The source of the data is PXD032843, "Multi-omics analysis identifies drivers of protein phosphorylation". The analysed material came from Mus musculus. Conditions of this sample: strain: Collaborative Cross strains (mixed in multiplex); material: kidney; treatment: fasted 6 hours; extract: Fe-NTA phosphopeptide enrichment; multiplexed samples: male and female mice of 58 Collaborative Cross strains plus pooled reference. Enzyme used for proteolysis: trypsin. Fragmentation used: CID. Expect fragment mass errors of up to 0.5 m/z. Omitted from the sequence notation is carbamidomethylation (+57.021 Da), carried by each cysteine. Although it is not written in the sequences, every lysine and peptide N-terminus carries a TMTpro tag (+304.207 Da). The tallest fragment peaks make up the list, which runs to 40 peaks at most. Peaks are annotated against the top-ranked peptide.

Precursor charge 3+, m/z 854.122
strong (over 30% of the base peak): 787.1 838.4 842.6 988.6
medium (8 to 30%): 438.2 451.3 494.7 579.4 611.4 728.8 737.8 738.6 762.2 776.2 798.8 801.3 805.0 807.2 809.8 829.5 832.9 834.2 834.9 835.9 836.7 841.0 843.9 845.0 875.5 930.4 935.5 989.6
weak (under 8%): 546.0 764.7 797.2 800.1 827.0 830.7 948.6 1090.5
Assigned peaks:
* 451.3 = y1 +K
* 579.4 = y2 +Q
* 1090.5 = y7
* 546.0 = y7^2
* 787.1 = y11^2
* 875.5 = b5
* 988.6 = b6 +L
* 764.7 = b11^2
* 989.6 = b6 iso1
Proposed peptide: TVQELLPAS[+79.9663]FGPEDLQK
Estimated probability: 99%
Modifications: phosphorylation on S9 | Formula: C100[13C]14H185N22[15N]4O37P | Monoisotopic mass: 2559.3483 Da | Intensity explained: 38% | Bonds covered: 6 of 16 | Protein: Cytidine deaminase (Cda, P56389) | Protein's organism: Mus musculus | Residues the ladder does not order: T1-L5, P7-F10, P12-L15